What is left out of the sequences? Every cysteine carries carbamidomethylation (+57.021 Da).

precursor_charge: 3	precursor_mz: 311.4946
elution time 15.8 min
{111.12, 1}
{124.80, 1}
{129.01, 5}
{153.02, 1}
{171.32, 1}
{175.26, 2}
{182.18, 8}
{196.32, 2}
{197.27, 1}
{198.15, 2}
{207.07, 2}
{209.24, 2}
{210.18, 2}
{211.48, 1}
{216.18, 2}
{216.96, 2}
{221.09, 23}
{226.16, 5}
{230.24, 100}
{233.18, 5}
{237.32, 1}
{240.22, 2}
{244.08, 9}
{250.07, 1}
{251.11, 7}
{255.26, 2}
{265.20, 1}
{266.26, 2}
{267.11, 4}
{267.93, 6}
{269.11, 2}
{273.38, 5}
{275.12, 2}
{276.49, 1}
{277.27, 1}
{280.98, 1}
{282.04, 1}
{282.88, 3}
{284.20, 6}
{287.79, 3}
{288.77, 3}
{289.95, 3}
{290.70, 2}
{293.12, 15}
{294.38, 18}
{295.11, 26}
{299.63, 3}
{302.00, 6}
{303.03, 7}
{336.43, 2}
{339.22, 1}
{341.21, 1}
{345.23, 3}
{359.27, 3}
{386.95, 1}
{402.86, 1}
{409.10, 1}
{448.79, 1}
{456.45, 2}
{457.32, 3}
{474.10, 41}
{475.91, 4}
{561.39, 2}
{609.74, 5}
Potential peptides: {"DKDDSKPK": "65%"}
Observed mass: 931.462 Da
Ion assignments: {"y1-H2O": 129.01, "y4-H2O 2+": 221.09, "y4 2+": 230.24, "y2 or b2": 244.08, "y5 2+": 287.79, "b3": 359.27, "b4": 474.10}

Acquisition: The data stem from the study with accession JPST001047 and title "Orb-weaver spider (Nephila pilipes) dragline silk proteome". This one is from Nephila pilipes. The sample: material: dragline silk. The digest was prepared with trypsin. Instrument for these spectra: LTQ Orbitrap. Fragment tolerance: 0.5 m/z.